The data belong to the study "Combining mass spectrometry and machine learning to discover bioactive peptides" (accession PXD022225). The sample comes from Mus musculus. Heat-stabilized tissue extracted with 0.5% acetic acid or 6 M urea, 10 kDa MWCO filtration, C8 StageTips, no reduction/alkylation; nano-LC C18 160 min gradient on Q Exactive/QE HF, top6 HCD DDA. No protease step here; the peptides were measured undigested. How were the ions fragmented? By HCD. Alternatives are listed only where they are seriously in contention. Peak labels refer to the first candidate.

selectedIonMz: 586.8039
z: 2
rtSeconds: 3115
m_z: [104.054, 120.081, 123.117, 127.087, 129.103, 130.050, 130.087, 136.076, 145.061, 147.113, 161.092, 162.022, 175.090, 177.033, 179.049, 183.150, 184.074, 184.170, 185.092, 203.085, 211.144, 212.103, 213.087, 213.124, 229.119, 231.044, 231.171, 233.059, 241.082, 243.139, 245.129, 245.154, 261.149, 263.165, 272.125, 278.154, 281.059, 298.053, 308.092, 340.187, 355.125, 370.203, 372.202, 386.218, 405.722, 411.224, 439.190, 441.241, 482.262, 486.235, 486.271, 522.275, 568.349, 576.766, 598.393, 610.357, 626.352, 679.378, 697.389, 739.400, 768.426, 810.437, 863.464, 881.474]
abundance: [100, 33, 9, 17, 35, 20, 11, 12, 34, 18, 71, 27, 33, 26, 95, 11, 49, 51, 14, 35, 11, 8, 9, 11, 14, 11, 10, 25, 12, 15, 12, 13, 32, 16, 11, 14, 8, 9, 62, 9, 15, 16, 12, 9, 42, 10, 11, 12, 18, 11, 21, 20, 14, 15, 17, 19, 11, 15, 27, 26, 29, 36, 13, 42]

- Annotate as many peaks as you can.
  161.092 (y2 +AA), 185.092 (b2 +(+42.01)-AA), 272.125 (b3 +S), 610.357 (b6 +KPI), 739.400 (b7 +E), 370.203 (b7 2+), 810.437 (b8 +A), 405.722 (b8 2+), 881.474 (b9 +A), 441.241 (b9 2+), 863.464 (b9-H2O), 340.187 (int(PIE)), 411.224 (int(PIEA)), 482.262 (int(PIEAA)), 104.054 (immonium M)

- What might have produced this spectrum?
    (+42.01)-AASKPIEAAMAA, 0.99

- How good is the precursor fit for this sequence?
  With a calculated m/z of 586.8026, the error comes to +2.2 ppm.

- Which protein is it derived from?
  Mitochondrial import receptor subunit TOM70 (Tomm70, Q9CZW5), residues 2 to 13; the same sequence is also encoded elsewhere (other genes: 1).

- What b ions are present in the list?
  b2, b3, b6, b7, b8 and b9.

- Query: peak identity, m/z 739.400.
  m/z 739.400 = b7; the first 7 residues (AASKPIE), charge 1+.